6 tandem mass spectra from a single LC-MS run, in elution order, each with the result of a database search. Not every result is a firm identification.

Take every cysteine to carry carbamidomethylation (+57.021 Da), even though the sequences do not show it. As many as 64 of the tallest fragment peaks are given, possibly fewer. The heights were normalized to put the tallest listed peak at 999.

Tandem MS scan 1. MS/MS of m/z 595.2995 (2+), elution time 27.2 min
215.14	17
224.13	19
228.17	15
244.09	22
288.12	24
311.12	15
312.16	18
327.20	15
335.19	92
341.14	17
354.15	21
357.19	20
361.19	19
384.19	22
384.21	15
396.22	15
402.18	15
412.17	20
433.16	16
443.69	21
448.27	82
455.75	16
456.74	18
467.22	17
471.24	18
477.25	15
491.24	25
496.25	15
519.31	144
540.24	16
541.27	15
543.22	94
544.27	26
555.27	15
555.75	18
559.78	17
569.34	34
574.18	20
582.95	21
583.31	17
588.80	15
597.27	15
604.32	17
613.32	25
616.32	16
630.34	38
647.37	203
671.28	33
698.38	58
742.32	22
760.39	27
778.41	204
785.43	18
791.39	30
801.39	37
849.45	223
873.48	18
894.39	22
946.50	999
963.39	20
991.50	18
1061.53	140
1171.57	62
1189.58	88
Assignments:
  335.19 y3
  448.27 y4
  519.31 y5
  647.37 y6
  778.41 y7
  849.45 y8
  946.50 y9
  1061.53 y10
  559.78 y11^2+
  244.09 b3
  341.14 b4
  412.17 b5
  543.22 b6
  671.28 b7
  742.32 b8
  630.34 y6-NH3
  760.39 y7-H2O
  384.19 a5
  1189.58 parent
Best hit: AGDPAMQALTSK
Confidence: 99%

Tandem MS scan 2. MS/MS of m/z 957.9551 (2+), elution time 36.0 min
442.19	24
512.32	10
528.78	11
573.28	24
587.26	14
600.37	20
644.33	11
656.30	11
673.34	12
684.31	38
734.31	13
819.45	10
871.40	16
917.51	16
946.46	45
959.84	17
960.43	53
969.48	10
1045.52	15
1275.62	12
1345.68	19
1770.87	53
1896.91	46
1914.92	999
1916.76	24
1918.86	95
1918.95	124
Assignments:
  946.46 y9
  1045.52 y10
  1770.87 y16
  684.31 b7
  1914.92 parent
Best hit: GSPTFGHWVGAELSAENR
Confidence: 60%

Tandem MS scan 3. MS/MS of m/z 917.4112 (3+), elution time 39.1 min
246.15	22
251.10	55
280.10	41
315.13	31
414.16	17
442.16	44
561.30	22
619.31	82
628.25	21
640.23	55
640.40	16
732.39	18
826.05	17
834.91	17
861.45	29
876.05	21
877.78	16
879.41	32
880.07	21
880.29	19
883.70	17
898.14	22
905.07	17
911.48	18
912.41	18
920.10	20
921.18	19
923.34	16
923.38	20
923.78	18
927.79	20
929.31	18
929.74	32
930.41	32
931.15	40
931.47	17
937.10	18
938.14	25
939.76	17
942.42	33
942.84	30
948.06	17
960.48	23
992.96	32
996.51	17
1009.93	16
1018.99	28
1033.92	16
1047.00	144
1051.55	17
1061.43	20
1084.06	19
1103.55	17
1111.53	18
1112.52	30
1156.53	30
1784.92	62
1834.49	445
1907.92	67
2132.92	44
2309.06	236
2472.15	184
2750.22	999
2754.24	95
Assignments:
  246.15 y2
  861.45 y7
  1907.92 y15
  1047.00 y17^2+
  1111.53 y18^2+
  2309.06 y19
  2472.15 y20
  442.16 b3
  1009.93 b16^2+
  640.23 b5-H2O
  414.16 a3
  2750.22 parent
  315.13 internal-EGQ
Best hit: DYYSEGQFMTHLCKEEIPFEAR
Confidence: 90%

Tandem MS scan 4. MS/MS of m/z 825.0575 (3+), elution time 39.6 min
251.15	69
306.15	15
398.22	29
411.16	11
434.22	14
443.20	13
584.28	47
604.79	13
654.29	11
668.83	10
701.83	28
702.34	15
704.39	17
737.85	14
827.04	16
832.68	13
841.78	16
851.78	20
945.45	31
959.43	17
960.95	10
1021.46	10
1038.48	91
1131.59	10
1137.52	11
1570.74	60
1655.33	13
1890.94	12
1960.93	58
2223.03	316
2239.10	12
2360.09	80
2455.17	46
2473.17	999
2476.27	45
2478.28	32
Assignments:
  701.83 y12^2+
  1570.74 y14
  945.45 y17^2+
  1960.93 y18
  1038.48 y19^2+
  2223.03 y20
  2360.09 y21
  251.15 b2
  398.22 b3
  584.28 b5
  604.79 b11^2+
  668.83 b12^2+
  2473.17 parent
Best hit: IHFDAGYVPAHQDMDAFAQALR
Confidence: 90%

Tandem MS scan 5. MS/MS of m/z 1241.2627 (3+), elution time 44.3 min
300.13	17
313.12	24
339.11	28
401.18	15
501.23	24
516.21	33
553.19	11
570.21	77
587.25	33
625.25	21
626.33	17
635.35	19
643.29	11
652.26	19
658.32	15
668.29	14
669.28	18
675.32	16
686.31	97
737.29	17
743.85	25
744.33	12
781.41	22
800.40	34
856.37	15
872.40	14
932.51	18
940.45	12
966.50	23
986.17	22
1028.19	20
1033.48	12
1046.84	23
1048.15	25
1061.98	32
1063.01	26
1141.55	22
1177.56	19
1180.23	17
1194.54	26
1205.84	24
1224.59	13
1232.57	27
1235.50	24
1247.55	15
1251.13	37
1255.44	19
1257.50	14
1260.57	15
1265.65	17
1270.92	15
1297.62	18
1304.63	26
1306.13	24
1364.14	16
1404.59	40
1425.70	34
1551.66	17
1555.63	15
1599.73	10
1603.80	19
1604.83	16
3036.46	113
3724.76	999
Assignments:
  781.41 y6
  1224.59 y10
  743.85 y12^2+
  800.40 y13^2+
  1425.70 y25^2+
  3036.46 y26
  1603.80 y28^2+
  1141.55 y30^3+
  300.13 b3
  401.18 b4
  516.21 b5
  587.25 b6
  686.31 b7
  872.40 b8
  1061.98 b20^2+
  1306.13 b24^2+
  1599.73 b29^2+
  570.21 b6-NH3
  668.29 b7-H2O
  669.28 b7-NH3
  1297.62 b24-NH3^2+
  658.32 a7
  501.23 internal-QDEK
Best hit: GQNTDAVWGSILENEGSVQHLDFLSQDEKDVYK
Confidence: 90%

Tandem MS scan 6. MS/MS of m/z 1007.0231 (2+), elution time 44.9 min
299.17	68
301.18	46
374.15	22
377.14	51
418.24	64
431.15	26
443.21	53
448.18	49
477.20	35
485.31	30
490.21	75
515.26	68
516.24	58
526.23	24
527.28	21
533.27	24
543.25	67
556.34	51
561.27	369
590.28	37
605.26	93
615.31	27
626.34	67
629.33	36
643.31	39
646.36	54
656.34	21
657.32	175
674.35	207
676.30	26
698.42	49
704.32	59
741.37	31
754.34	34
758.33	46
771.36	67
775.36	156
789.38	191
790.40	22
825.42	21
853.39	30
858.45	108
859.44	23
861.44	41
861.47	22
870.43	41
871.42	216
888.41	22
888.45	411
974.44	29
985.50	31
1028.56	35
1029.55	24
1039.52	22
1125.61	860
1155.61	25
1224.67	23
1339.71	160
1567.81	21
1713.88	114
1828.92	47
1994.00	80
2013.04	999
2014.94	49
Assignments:
  301.18 y3
  485.31 y5
  556.34 y6
  698.42 y8
  858.45 y9
  1028.56 y11
  1125.61 y12
  1224.67 y13
  1339.71 y14
  1567.81 y16
  1828.92 y18
  299.17 b3
  561.27 b5
  674.35 b6
  789.38 b7
  888.45 b8
  985.50 b9
  1155.61 b11
  543.25 b5-H2O
  656.34 b6-H2O
  657.32 b6-NH3
  771.36 b7-H2O
  870.43 b8-H2O
  871.42 b8-NH3
  1039.52 b10-NH3
  533.27 a5
  646.36 a6
  2013.04 parent
  374.15 internal-CAAA
  377.14 internal-NFD
  443.21 internal-DIDV
  448.18 internal-ANFD
Best hit: LANFDIDVPAVCAAAALGPK
Confidence: 99%

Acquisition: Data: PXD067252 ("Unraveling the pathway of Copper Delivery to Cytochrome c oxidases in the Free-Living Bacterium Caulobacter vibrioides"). organism=Caulobacter vibrioides NA1000. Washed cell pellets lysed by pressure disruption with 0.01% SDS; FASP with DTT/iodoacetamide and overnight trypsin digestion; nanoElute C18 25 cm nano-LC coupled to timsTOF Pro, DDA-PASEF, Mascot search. The sample: strain: NA1000; material: whole cells. The digesting enzyme was trypsin. Acquisition was done on timsTOF Pro.